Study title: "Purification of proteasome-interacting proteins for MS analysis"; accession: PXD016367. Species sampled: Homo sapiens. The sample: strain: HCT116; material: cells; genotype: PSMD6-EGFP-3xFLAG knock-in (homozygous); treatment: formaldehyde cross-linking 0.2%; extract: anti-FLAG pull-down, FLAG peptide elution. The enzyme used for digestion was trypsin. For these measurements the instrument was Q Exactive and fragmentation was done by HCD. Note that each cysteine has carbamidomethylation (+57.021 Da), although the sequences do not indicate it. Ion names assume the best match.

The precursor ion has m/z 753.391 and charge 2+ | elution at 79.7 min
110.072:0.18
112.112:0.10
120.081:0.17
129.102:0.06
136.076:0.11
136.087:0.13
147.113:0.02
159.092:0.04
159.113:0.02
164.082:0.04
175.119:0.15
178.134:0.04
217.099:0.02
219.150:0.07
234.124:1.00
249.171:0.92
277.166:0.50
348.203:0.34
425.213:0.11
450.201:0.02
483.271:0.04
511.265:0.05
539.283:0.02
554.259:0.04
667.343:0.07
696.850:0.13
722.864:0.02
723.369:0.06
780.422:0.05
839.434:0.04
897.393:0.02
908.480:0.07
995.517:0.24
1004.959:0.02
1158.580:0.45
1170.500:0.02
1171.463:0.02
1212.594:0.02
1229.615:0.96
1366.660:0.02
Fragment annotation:
imm H	110.072
a1	112.112
imm Y	136.076
y1	175.119
a2	249.171
b2	277.166
b3	348.203
y3	425.213
AYSQ internal	450.201
a4	483.271
b4	511.265
y4	554.259
y5	667.343
y6	780.422
b7	839.434
y7	908.480
y8	995.517
y9	1158.580
y10-NH3	1212.594
y10	1229.615
y11	1366.660
Top candidate: [Delta:H(2)C(2)]-IHAYSQLLESYR
Assignment confidence: moderate
Neutral mass: 1504.767 Da